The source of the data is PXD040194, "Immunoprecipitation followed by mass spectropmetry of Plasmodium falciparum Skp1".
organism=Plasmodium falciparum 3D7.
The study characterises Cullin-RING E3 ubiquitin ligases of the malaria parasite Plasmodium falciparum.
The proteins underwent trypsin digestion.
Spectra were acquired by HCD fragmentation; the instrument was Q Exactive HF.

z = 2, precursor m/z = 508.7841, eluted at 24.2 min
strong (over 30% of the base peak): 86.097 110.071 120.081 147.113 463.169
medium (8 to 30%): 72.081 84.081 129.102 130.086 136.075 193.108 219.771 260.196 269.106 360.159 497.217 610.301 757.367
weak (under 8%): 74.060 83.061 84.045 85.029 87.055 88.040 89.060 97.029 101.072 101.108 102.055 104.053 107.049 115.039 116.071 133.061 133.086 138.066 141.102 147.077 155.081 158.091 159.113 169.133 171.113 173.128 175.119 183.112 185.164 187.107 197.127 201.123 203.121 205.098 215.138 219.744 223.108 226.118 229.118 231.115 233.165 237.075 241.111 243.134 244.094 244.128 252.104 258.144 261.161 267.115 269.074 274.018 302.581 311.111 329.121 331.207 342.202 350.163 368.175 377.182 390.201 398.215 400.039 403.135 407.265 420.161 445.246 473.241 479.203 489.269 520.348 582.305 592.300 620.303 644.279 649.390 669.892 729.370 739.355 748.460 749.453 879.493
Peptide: HMVEIFIK (99%)
Mods: none; Calculated monoisotopic mass: 1015.5525 Da; Bond coverage: 7 of 7; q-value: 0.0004
Ions assigned:
y1: 147.113
y2: 260.196
y3: 407.265
y4: 520.348
y5: 649.390
y6: 748.460
y7: 879.493
b2: 269.106
b3: 368.175
b4: 497.217
b5: 610.301
b6: 757.367
y1-H2O: 129.102
y1-NH3: 130.086
b3-H2O: 350.163
b4-H2O: 479.203
b6-H2O: 739.355
a2: 241.111
a5: 582.305
a6: 729.370
int VE-CO: 201.123
int MV-CO: 203.121
int EI-CO: 215.138
int VE: 229.118
int MV: 231.115
int IF-CO: 233.165
int EI: 243.134
int IF: 261.161
int VEI: 342.202
int MVE: 360.159
int EIF: 390.201
int MVEI: 473.241
int VEIF: 489.269
imm. V: 72.081
imm. E-H2O: 84.045
imm. K-NH3: 84.081
imm. L/I: 86.097
imm. K: 101.108
imm. E: 102.055
imm. M: 104.053
imm. H: 110.071
imm. F: 120.081